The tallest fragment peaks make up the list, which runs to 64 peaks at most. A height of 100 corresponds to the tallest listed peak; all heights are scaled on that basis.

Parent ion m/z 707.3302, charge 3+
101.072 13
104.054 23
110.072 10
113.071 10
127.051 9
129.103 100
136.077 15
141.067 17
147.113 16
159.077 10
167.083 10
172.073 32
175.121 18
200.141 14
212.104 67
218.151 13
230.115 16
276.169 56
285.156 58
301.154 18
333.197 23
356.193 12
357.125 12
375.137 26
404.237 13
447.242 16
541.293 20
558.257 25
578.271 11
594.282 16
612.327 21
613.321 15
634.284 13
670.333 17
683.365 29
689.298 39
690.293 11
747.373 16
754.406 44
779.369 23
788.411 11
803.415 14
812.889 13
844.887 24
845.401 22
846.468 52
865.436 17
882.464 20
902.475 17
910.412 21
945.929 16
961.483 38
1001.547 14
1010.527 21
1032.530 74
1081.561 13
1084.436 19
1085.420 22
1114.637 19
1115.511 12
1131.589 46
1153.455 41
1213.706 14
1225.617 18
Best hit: GTAAMMM(+15.99)ANGSAQQAAAHWAK
Est. probability: 85%
Other contenders: GTAAMM(+15.99)MANGSAQQAAAHWAK - 5%
Modified residues: oxidation on M7 | Calculated monoisotopic mass: 2118.9397 Da | Intensity explained: 44% | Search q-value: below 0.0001 | Order taken from the database: G1-T2, M7-A8, G10-S11
Fragment assignments, taking the likeliest candidate: 101.07: immonium Q | 104.05: immonium M | 110.07: immonium H | 129.10: y1-H2O | 141.07: b2-H2O | 147.11: y1 | 159.08: b2 | 200.14: y2-H2O | 212.10: b3-H2O | 218.15: y2 | 230.12: b3 | 301.15: b4 | 404.24: y3 | 541.29: y4 | 612.33: y5 | 670.33: y13 2+ | 683.37: y6 | 747.37: y15-CH4SO 2+ | 754.41: y7 | 779.37: y15 2+ | 812.89: y16-CH4SO 2+ | 844.89: y16 2+ | 865.44: y8-NH3 | 882.46: y8 | 910.41: y17 2+ | 945.93: y18 2+ | 1010.53: y9 | 1081.56: y10 | 1225.62: y12

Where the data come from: Sample from Acididesulfobacillus acetoxydans. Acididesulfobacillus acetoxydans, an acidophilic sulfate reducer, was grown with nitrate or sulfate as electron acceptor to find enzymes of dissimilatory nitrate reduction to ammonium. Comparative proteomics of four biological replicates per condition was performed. Recorded for this sample: strain: DSM 29876; material: cells; medium: anoxic basal medium with glycerol and yeast extract; time: mid-exponential phase; treatment: nitrate as electron acceptor (20 mM nitrate). Digest: trypsin. The peptide ions were fragmented by HCD; the mass spectrometer was Orbitrap Exploris 480.